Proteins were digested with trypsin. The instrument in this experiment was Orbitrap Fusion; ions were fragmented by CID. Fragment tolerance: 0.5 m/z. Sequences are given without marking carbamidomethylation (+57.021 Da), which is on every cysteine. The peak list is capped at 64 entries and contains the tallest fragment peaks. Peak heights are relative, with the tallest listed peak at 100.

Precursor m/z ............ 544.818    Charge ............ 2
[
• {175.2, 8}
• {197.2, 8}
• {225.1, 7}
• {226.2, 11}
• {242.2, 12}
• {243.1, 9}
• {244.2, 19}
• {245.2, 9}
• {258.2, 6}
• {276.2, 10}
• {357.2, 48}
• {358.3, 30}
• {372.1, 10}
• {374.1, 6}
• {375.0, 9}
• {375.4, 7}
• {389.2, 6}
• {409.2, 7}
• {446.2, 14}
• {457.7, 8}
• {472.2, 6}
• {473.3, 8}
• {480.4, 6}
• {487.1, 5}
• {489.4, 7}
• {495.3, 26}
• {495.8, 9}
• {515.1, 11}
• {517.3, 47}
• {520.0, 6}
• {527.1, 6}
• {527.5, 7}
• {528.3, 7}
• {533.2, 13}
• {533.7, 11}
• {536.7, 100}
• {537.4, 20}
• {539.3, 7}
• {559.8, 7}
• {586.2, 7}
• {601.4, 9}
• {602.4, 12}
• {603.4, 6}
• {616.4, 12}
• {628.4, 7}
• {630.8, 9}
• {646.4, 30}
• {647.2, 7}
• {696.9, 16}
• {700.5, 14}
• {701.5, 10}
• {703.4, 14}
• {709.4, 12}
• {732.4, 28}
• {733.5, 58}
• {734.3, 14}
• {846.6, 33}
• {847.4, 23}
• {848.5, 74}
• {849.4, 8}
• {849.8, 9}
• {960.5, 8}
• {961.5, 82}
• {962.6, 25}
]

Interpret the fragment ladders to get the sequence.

Since the precursor at m/z 544.818 has charge 2+, its neutral mass is 1087.621 Da.

From a start of water plus a proton (19.018), the y ions read from the C-terminal end:
y2 244.2: +225.2 = maybe K/Q + P; order not shown
y3 357.2: +113.0 = L/I
y4 472.2: +115.0 = D
y5 601.4: +129.2 = E
y6 700.5: +99.1 = V
y7 847.4: +146.9 = F
y8 960.5: +113.1 = L/I
Subtracting the last y ion from MH+: 128.1 = K/Q

Starting from a proton (1.007), the b series reads from the N-terminus:
b2 242.2: +241.2 = maybe K/Q + L/I; order not shown
b3 389.2: +147.0 = F
b? 732.4: +343.2 = a gap, not read here
The whole peptide (MH+ - H2O) lies 338.2 above the last b ion, matching a gap, not read here

Combined: (K/Q)LFVEDL(225.2 Da). These steps give only the mass of each gap. Any L could be I.

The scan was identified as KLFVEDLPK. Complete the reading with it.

225.2 Da is PK, whose residues add up to 225.148.
Total: 1087.628 Da calculated, 1087.621 Da from the precursor.

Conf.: very high, 99%
Ions assigned:
225.1: b2-NH3
226.2: y2-H2O
242.2: b2
244.2: y2
357.2: y3
372.1: b3-NH3
389.2: b3
472.2: y4
536.7: prec-NH3^2+
601.4: y5
700.5: y6
732.4: b6
847.4: y7
960.5: y8